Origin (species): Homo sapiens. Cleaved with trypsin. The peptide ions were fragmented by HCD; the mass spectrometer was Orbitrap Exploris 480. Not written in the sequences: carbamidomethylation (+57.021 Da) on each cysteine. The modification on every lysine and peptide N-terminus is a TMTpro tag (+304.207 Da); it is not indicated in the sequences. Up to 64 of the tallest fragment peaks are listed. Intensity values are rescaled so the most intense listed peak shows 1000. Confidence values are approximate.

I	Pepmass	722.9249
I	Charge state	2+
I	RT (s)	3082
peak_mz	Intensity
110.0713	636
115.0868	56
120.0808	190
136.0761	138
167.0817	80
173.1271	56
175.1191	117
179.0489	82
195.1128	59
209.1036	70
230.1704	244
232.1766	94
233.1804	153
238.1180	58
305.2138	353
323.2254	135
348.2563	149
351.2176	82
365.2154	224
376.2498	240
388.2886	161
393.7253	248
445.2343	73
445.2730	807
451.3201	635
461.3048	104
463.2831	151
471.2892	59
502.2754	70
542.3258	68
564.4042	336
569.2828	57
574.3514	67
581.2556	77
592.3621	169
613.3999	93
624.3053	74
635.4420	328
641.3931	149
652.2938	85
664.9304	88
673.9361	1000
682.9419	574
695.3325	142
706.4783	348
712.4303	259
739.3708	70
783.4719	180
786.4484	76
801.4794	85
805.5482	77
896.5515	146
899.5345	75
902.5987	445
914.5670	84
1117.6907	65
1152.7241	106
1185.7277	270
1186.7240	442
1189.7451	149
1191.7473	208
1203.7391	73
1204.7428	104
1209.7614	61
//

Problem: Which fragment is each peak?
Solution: 305.2138 = tag ion, 348.2563 = a_1, 376.2498 = b_1, 445.2730 = b_2-H3PO4, 451.3201 = y_1, 542.3258 = b_3-H3PO4, 564.4042 = y_2, 635.4420 = y_3, 641.3931 = b_4-H3PO4, 673.9361 = precursor-H3PO4++, 706.4783 = y_4, 712.4303 = b_5-H3PO4, 739.3708 = b_4, 783.4719 = b_6-H3PO4, 805.5482 = y_5, 896.5515 = b_7-H3PO4, 902.5987 = y_6

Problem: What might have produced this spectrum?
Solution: {"AS[Phospho]PVAALK": "99%"}